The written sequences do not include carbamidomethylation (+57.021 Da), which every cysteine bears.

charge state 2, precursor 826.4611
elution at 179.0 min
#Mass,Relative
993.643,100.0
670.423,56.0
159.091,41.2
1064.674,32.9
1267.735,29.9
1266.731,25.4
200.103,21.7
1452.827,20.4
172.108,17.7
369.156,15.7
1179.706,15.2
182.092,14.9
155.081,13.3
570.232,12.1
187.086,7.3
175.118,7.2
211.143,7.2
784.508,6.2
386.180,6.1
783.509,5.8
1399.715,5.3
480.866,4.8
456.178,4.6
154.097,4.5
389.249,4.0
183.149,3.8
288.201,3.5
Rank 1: QAWSDAPLLPIATLR (0.99)
Modifications: none; Formula: C76H122N20O21; Share of listed intensity explained: 91%; Cleavages seen: 10 of 14; From protein: AsmA domain-containing protein (PA5146, Q9HU38); Organism: Pseudomonas aeruginosa; Precursor neutral mass: 1650.908 Da; Residues the ladder does not order: Q1-A2, P7-L8, P10-A12
Fragment assignments: 993.643 -> y9, 670.423 -> y6, 159.091 -> immonium W, 1064.674 -> y10, 1267.735 -> y12 13C, 1266.731 -> y12, 200.103 -> b2, 1452.827 -> y13, 172.108 -> a2, 369.156 -> b3-17, 1179.706 -> y11, 182.092 -> b2-18, 570.232 -> b5-18, 175.118 -> y1, 211.143 -> internal-PL, 386.180 -> b3, 783.509 -> y7, 389.249 -> y3, 183.149 -> internal-PL-28, 288.201 -> y2

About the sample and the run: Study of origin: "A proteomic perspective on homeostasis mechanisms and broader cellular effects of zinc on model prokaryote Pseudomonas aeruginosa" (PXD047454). This one is from Pseudomonas aeruginosa PAO1. Sample details: material: cells; medium: M9 minimal medium; time: 16 h (mid-log phase). Peptides were produced with trypsin as the protease. Source instrument: Q Exactive.